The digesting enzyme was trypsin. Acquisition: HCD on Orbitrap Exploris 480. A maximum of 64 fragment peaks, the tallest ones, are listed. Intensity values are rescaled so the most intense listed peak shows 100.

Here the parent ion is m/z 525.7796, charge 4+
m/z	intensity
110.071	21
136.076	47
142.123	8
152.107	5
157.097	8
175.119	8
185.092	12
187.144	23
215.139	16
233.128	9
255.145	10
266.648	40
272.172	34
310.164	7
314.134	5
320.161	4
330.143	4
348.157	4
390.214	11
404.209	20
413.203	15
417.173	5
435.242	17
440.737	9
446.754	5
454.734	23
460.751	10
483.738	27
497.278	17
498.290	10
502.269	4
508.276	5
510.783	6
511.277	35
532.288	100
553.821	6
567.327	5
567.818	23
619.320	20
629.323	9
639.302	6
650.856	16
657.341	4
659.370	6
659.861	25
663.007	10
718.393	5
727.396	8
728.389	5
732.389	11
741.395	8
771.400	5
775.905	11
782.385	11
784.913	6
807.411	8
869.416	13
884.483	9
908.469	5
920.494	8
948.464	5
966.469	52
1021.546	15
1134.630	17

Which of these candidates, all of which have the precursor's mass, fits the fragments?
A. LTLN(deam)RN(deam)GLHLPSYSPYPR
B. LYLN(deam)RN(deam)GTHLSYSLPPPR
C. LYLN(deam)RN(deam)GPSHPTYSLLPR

A (LTLN(deam)RN(deam)GLHLPSYSPYPR).

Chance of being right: 0.95
Peaks accounted for: [(532.288, "y_4"), (966.469, "y_8"), (136.076, "Y immonium"), (266.648, "y_4^2"), (511.277, "b_9^2"), (272.172, "y_2"), (483.738, "y_8^2"), (659.861, "b_12^2"), (187.144, "a_2"), (567.818, "b_10^2"), (110.071, "H immonium"), (619.320, "y_5"), (1134.630, "b_10"), (215.139, "b_2"), (650.856, "b_12-H2O^2"), (1021.546, "b_9"), (869.416, "y_7"), (185.092, "int PS"), (782.385, "y_6"), (732.389, "b_13-H2O^2"), (775.905, "b_14-H2O^2"), (663.007, "y_17^3"), (255.145, "y_2-NH3"), (629.323, "y_16^3"), (884.483, "b_8"), (741.395, "b_13^2"), (175.119, "y_1"), (157.097, "int PS-CO"), (310.164, "y_5^2"), (784.913, "b_14^2"), (948.464, "y_8-H2O"), (771.400, "b_7"), (348.157, "int PSY"), (330.143, "int PSY-H2O"), (502.269, "b_9-H2O^2")]